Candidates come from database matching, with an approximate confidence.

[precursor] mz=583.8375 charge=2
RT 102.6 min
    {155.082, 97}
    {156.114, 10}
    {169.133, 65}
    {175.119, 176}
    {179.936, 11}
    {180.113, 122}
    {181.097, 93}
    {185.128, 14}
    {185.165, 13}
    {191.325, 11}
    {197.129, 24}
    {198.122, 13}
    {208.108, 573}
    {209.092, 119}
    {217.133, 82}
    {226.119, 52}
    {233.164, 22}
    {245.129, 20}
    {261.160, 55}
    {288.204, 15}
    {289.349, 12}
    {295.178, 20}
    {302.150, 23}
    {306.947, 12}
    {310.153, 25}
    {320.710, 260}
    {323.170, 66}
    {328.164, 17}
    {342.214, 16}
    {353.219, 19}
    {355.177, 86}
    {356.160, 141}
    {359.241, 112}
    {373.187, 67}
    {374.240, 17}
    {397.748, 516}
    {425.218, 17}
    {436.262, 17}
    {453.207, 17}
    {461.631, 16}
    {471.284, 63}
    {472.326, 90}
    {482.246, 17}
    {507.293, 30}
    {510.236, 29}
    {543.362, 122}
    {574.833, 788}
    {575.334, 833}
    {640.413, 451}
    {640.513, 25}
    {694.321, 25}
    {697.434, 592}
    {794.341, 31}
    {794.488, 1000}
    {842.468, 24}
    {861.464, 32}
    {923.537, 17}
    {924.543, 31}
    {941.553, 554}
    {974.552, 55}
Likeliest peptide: QPFPGPALAIR - 0.99
Mods: none
Formula: C55H87N15O13
Monoisotopic mass: 1165.6608 Da
Mass error: -0.3 ppm
Matched intensity: 90%
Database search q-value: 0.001
Measured neutral mass: 1165.660 Da
Annotated peaks:
155.08: int. PG
175.12: y(1)
185.13: int. AL
198.12: a(2)
208.11: b(2)-H2O
209.09: b(2)-NH3
217.13: int. PF-CO
226.12: b(2)
245.13: int. PF
288.20: y(2)
302.15: int. FPG
320.71: y(6)++
323.17: int. PGPA
342.21: y(3)-NH3
353.22: int. PALA
355.18: b(3)-H2O
356.16: b(3)-NH3
359.24: y(3)
373.19: b(3)
397.75: y(8)++
471.28: y(9)++
472.33: y(4)
507.29: int. PGPALA
510.24: b(5)-NH3
543.36: y(5)
574.83: p-H2O++
575.33: p-H2O++ isotope
640.41: y(6)
697.43: y(7)
794.49: y(8)
861.46: b(9)-H2O
941.55: y(9)
974.55: b(10)-H2O

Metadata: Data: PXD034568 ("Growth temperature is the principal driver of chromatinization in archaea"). Proteins were digested with trypsin. Tandem mass spectra were obtained on Q Exactive by means of HCD fragmentation.